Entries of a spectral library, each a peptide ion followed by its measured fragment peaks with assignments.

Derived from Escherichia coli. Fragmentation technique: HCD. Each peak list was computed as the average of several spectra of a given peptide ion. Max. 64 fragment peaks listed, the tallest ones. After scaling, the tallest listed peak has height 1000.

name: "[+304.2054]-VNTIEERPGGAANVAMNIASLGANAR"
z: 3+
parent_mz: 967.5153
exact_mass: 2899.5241
masses: [107.541, 110.073, 139.088, 141.095, 141.104, 143.101, 145.101, 145.111, 147.109, 149.118, 161.112, 163.099, 163.113, 165.119, 166.103, 175.121, 201.185, 203.186, 205.192, 219.195, 221.196, 223.203, 259.096, 272.174, 304.166, 304.229, 305.212, 323.223, 343.175, 376.288, 404.282, 418.297, 420.243, 451.320, 488.261, 518.326, 573.831, 601.352, 626.346, 688.378, 739.923, 759.418, 807.434, 856.968, 861.500, 872.501, 892.493, 956.010, 958.512, 961.852, 969.514, 986.548, 1015.034, 1020.528, 1117.585, 1142.097, 1188.621, 1192.628, 1241.125, 1249.153, 1298.685, 1300.652, 1341.683, 1754.888]
heights: [119, 272, 220, 177, 240, 380, 402, 198, 383, 179, 225, 247, 225, 123, 393, 748, 870, 283, 301, 567, 187, 166, 235, 222, 116, 120, 499, 246, 153, 149, 994, 197, 115, 248, 177, 222, 129, 127, 118, 207, 134, 443, 247, 181, 169, 139, 249, 130, 166, 312, 275, 241, 284, 292, 188, 170, 245, 209, 177, 693, 1000, 225, 246, 259]
ann: [null, null, null, null, null, null, null, null, null, null, null, null, null, null, null, "y1", null, null, null, null, null, null, "int(EE)", null, null, null, "tag ion", null, "y3-NH3", "a1", "b1", null, null, null, "y5", "b2", "b7 2+", "y6", null, "y7", null, "y8", "b13 2+", "b14 2+", "b5", "y9", "b15 2+", "y20 2+", null, "prec-NH3 3+", "y10-NH3", "y10", "b17 2+", "y21 2+", "y11", "b20-NH3 2+", "y12", null, null, "y25 2+", null, null, null, "y19"]
Confidence in the match: 99%

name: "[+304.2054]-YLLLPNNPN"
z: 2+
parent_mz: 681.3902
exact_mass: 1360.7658
masses: [102.056, 110.073, 130.066, 133.062, 136.077, 139.088, 141.094, 141.104, 143.101, 145.102, 145.111, 147.110, 149.118, 157.099, 159.093, 161.112, 163.100, 163.113, 166.103, 167.083, 175.121, 183.151, 184.110, 195.078, 201.185, 203.186, 205.193, 212.105, 213.089, 219.195, 221.197, 223.202, 230.116, 259.096, 268.095, 281.127, 293.078, 298.154, 305.212, 309.122, 310.105, 323.224, 326.149, 327.134, 344.160, 404.281, 418.298, 440.283, 451.320, 468.277, 521.205, 538.231, 548.375, 551.353, 553.368, 555.255, 580.363, 581.362, 666.454, 693.450, 694.448, 779.539, 807.533, 1018.636]
heights: [31, 119, 37, 112, 91, 104, 52, 54, 88, 78, 50, 77, 76, 39, 64, 43, 32, 42, 45, 75, 71, 41, 44, 74, 155, 48, 61, 217, 195, 116, 38, 55, 1000, 33, 35, 65, 46, 63, 120, 76, 232, 52, 272, 43, 52, 58, 31, 144, 74, 474, 34, 50, 36, 61, 85, 48, 38, 484, 88, 40, 615, 48, 344, 31]
ann: [null, null, null, "y1", "Imm-Y", null, null, null, null, null, null, null, null, null, null, null, null, null, null, null, null, null, null, null, null, null, null, "y2-H2O", "y2-NH3", null, null, null, "y2", null, null, null, null, null, "tag ion", null, null, null, "y3-H2O", "y3-NH3", "y3", null, null, "a1", null, "b1", null, "y5-NH3", null, null, "a2", "y5", null, "b2", "a3", null, "b3", "a4", "b4", "b6"]
Confidence in the match: 99%

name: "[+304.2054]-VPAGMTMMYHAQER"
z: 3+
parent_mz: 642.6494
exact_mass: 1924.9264
masses: [101.072, 102.056, 104.054, 110.072, 136.077, 139.087, 141.094, 141.104, 143.101, 145.101, 145.111, 147.109, 149.117, 155.083, 157.098, 158.082, 158.094, 159.105, 160.089, 161.111, 162.096, 163.099, 163.112, 165.119, 166.103, 169.098, 175.120, 201.184, 203.185, 205.102, 205.192, 209.105, 219.195, 221.196, 223.202, 226.120, 233.096, 259.095, 261.101, 288.205, 304.164, 304.228, 305.211, 320.665, 323.222, 376.247, 376.287, 404.281, 418.298, 432.224, 440.198, 451.319, 503.263, 531.382, 585.333, 629.394, 640.322, 760.434, 803.383, 861.480, 934.429, 982.551, 1065.467, 1166.507]
heights: [76, 54, 531, 697, 255, 158, 98, 233, 233, 264, 111, 209, 112, 85, 165, 127, 57, 83, 132, 147, 169, 412, 181, 184, 735, 117, 413, 497, 145, 53, 159, 68, 393, 120, 133, 275, 57, 241, 68, 54, 143, 68, 291, 133, 201, 83, 97, 1000, 166, 58, 61, 271, 282, 103, 134, 195, 260, 71, 227, 76, 226, 55, 132, 95]
ann: ["Imm-Q", "Imm-E", "Imm-M", "Imm-H", "Imm-Y", null, null, null, null, null, null, null, null, null, null, null, "y1-NH3", null, null, null, null, null, null, null, null, null, "y1", null, null, null, null, null, null, null, null, "int(PAG)", null, null, null, null, "y2", null, "tag ion", "y5 2+", null, null, "a1", "b1", null, "y3", null, null, "y4", null, null, "b4", "y5", "b5", "y6", "b6", "y7", null, "y8", "y9"]
Confidence in the match: 99%

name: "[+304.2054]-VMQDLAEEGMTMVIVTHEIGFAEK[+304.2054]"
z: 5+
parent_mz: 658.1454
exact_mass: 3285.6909
masses: [101.072, 102.056, 104.054, 110.072, 136.077, 139.087, 141.094, 143.101, 145.101, 145.111, 147.110, 149.118, 155.082, 157.098, 163.099, 166.103, 173.093, 185.166, 187.073, 201.088, 201.124, 201.184, 203.122, 203.184, 205.101, 205.192, 219.195, 221.195, 223.202, 229.120, 233.097, 239.116, 241.083, 244.094, 258.146, 259.094, 267.109, 290.118, 305.211, 316.116, 326.173, 368.158, 375.135, 376.286, 389.708, 404.281, 446.252, 451.318, 467.226, 535.324, 562.353, 564.400, 580.372, 581.366, 617.840, 651.401, 774.438, 778.410, 855.492, 856.482, 891.495, 962.526, 968.567, 1097.607]
heights: [154, 468, 514, 323, 111, 109, 101, 169, 154, 109, 143, 90, 82, 118, 233, 240, 236, 79, 89, 369, 167, 392, 64, 114, 140, 123, 416, 126, 161, 125, 119, 74, 150, 227, 85, 238, 69, 88, 311, 100, 131, 104, 187, 82, 67, 920, 77, 1000, 66, 308, 121, 70, 306, 73, 89, 217, 89, 871, 241, 257, 207, 167, 157, 94]
ann: ["Imm-Q", "Imm-E", "Imm-M", "Imm-H", null, null, null, null, null, null, null, null, null, null, null, null, "int(AE-CO)", null, "int(EG)", "int(AE)", "int(VT)", null, null, null, "int(GF)", null, null, null, null, "int(DL)", "int(MT)", "int(TH)", "int(EE-H2O)", "int(QD)", null, "int(EE)", "int(HE)", "int(GMT)", "tag ion", "int(EEG)", null, "int(THE)", "int(MQD)", "a1", null, "b1", null, "y1", "int(VTHE)", "b2", "y2-H2O", null, "y2", "y2 13C", "y8 2+", "y3", "y11 2+", "b4", "y5", "y5 13C", "b5", "b6", "y6", "y7"]
Confidence in the match: 99%

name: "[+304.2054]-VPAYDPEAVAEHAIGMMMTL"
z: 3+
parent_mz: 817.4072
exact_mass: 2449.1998
masses: [102.056, 104.054, 110.073, 132.103, 136.077, 139.088, 141.094, 141.104, 143.101, 145.101, 145.111, 147.110, 149.118, 159.093, 160.080, 166.103, 169.099, 187.092, 187.146, 199.110, 201.185, 203.186, 205.103, 205.192, 209.105, 215.141, 219.195, 227.105, 233.098, 233.152, 235.094, 259.095, 263.089, 298.143, 304.230, 305.211, 323.223, 338.149, 346.183, 376.287, 403.280, 404.281, 420.241, 447.191, 451.320, 493.277, 572.372, 574.305, 621.429, 718.389, 762.398, 792.409, 805.388, 827.928, 850.466, 884.474, 912.983, 914.466, 975.495, 1147.604, 1251.576, 1421.689, 1446.754, 1552.725]
heights: [41, 394, 355, 123, 114, 62, 50, 81, 78, 83, 48, 80, 56, 56, 64, 53, 73, 51, 124, 55, 88, 35, 69, 38, 46, 124, 99, 124, 97, 350, 57, 39, 40, 58, 62, 174, 37, 57, 40, 115, 50, 1000, 39, 105, 90, 56, 45, 40, 35, 44, 64, 88, 40, 100, 153, 39, 120, 37, 36, 41, 59, 49, 54, 39]
ann: ["Imm-E", "Imm-M", "Imm-H", "y1", "Imm-Y", null, null, "int(PA-CO)", null, null, null, null, null, null, null, null, "int(PA)", null, null, "int(PE-CO)", null, null, "int(MT-CO)", null, "int(HA)", "y2-H2O", null, "int(PE)", "int(MT)", "y2", "int(MM-CO)", null, "int(MM)", "int(PEA)", null, "tag ion", null, "int(AEH)", "y3-H2O", "a1", null, "b1", null, "int(PAYD)", null, null, "b3", null, null, null, null, "b12 2+", null, "b13 2+", "b5", "b14 2+", "b15 2+", null, null, "b8", null, null, "b11", null]
Confidence in the match: 99%

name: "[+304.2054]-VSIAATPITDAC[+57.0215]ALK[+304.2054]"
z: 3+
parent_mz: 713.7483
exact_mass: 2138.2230
masses: [101.072, 102.056, 104.054, 110.072, 129.103, 133.044, 136.077, 139.088, 141.094, 141.103, 143.101, 145.101, 145.111, 147.109, 149.117, 155.083, 157.098, 158.082, 159.092, 159.105, 160.089, 161.111, 162.095, 163.099, 163.112, 165.119, 166.103, 172.108, 175.120, 183.151, 187.091, 201.184, 203.122, 203.185, 205.123, 205.192, 211.146, 212.104, 219.195, 221.195, 223.202, 233.133, 249.054, 259.095, 261.102, 305.212, 323.222, 338.224, 404.280, 415.258, 424.276, 427.222, 434.254, 444.176, 451.318, 564.404, 604.394, 635.440, 675.433, 715.382, 746.473, 795.470, 829.510, 847.540]
heights: [114, 107, 95, 517, 114, 89, 268, 243, 144, 164, 249, 280, 216, 248, 209, 108, 127, 90, 168, 124, 151, 194, 193, 367, 215, 249, 559, 109, 159, 378, 88, 766, 263, 212, 253, 319, 172, 96, 724, 220, 298, 128, 96, 518, 212, 332, 330, 93, 295, 109, 55, 143, 103, 133, 1000, 386, 142, 105, 131, 105, 263, 117, 143, 448]
ann: [null, null, null, null, null, "Imm-C(cam)", null, null, null, null, null, null, null, null, null, null, null, null, null, null, null, null, null, null, null, null, null, null, null, null, null, null, null, null, null, null, null, null, null, null, null, null, null, null, null, "tag ion", null, null, "b1", null, null, "int(PITD)", null, null, "y1", "y2", "b3", "y3", "b4", null, "b5", "y4", "b6-H2O", null]
Confidence in the match: 99%